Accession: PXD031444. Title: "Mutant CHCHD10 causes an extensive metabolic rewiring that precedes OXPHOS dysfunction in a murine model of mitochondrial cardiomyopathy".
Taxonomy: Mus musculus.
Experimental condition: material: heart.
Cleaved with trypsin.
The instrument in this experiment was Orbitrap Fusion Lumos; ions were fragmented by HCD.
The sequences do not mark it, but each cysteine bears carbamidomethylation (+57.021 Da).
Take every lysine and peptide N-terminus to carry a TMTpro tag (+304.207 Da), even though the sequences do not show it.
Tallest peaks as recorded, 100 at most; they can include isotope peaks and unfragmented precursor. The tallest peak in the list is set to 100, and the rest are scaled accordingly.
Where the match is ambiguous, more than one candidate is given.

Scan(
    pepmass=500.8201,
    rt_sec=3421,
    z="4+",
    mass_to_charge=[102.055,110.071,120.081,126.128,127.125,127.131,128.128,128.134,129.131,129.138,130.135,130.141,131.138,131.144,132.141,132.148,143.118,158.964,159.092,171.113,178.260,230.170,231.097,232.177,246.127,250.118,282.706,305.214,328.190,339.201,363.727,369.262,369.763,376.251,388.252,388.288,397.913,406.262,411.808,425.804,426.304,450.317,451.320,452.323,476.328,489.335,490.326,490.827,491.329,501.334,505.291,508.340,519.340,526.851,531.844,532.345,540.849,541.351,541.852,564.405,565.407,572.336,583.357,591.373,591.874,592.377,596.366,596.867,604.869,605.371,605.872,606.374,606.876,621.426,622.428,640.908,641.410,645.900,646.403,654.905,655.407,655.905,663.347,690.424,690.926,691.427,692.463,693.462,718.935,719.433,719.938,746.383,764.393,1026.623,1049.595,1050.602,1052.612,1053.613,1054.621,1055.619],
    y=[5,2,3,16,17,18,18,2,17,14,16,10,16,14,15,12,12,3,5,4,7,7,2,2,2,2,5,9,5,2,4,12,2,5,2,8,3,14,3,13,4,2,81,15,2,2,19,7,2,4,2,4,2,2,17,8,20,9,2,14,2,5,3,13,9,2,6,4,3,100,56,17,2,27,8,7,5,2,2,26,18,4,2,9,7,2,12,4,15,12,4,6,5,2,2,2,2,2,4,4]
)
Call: KIETEVAGLK (0.99)
Monoisotopic mass: 1999.2499 Da
Precursor error: +0.7 ppm
Measured neutral mass: 1999.251 Da
Order taken from the database: none
Annotation: 102.06 imm(E), 126.13 tag reporter, 127.13 tag reporter, 127.13 tag reporter, 128.13 tag reporter, 128.13 tag reporter, 129.13 tag reporter, 129.14 tag reporter, 130.14 tag reporter, 130.14 tag reporter, 131.14 tag reporter, 131.14 tag reporter, 132.14 tag reporter, 132.15 tag reporter, 143.12 int(VA-CO), 171.11 int(VA), 231.10 int(ET), 282.71 y(2)++, 305.21 intact tag, 369.26 b(1)++, 369.76 b(1)++ isotope, 425.80 b(2)++, 426.30 b(2)++ isotope, 451.32 y(1), 452.32 y(1) isotope, 490.33 b(3)++, 490.83 b(3)++ isotope, 491.33 b(3)++ 2nd isotope, 531.84 b(4)-H2O++, 532.35 b(4)-H2O++ isotope, 540.85 b(4)++, 541.35 b(4)++ isotope, 541.85 b(4)++ 2nd isotope, 564.41 y(2), 565.41 y(2) isotope, 596.37 b(5)-H2O++, 596.87 b(5)-H2O++ isotope, 605.37 b(5)++, 605.87 b(5)++ isotope, 606.37 b(5)++ 2nd isotope, 606.88 b(5)++ 3rd isotope, 621.43 y(3), 622.43 y(3) isotope, 645.90 b(6)-H2O++, 646.40 b(6)-H2O++ isotope, 654.91 b(6)++, 655.41 b(6)++ isotope, 655.91 b(6)++ 2nd isotope, 690.42 b(7)++, 690.93 b(7)++ isotope, 691.43 b(7)++ 2nd isotope, 692.46 y(4), 693.46 y(4) isotope, 718.94 b(8)++, 719.43 b(8)++ isotope, 719.94 b(8)++ 2nd isotope